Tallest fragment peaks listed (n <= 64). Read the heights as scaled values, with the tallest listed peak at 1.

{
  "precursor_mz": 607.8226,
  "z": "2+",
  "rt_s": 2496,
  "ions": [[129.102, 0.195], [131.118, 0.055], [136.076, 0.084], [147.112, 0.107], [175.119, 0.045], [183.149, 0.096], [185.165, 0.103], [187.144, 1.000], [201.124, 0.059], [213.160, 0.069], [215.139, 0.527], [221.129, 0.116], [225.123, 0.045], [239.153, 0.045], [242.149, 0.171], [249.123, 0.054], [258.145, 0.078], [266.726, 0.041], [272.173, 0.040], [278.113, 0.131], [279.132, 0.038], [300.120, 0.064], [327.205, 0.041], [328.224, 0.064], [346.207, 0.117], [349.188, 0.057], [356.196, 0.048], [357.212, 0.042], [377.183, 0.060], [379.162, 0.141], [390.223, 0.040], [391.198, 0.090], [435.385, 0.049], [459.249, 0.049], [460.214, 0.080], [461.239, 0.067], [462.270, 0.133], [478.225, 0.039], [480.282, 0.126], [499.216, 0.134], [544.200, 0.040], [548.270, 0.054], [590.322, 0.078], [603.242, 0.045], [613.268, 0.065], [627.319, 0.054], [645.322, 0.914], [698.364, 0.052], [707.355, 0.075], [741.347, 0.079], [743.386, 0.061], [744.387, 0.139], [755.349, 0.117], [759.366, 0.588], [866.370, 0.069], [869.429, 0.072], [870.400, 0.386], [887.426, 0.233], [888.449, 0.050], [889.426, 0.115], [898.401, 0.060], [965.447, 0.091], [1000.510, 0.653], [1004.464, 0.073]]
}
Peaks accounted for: 147.112 is y1; 346.207 is y3; 461.239 is y4; 548.270 is y5; 645.322 is y6; 759.366 is y7; 887.426 is y8; 1000.510 is y9; 215.139 is b2; 328.224 is b3; 869.429 is b8; 129.102 is y1-H2O; 258.145 is y2-NH3; 627.319 is y6-H2O; 741.347 is y7-H2O; 870.400 is y8-NH3; 187.144 is a2; 242.149 is internal-IQ; 300.120 is internal-PSD; 356.196 is internal-IQN; 499.216 is internal-PSDAQ
Putative peptide: TIIQNPSDAQK
ID confidence: almost certain, 99%
Modified residues: none | Matched intensity: 64% | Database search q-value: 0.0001 | Neutral mass: 1213.631 Da | Residues whose order the peaks leave open: T1-I2, A9-Q10

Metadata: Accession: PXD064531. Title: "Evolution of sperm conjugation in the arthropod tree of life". The sample: organism: Cuerna striata; material: spermatostyles (pooled from several males); extract: SDS-PAGE gel slice, in-gel tryptic digest; fraction: gel slice 3. Enzyme: trypsin. The mass spectrometer was Orbitrap Fusion Lumos.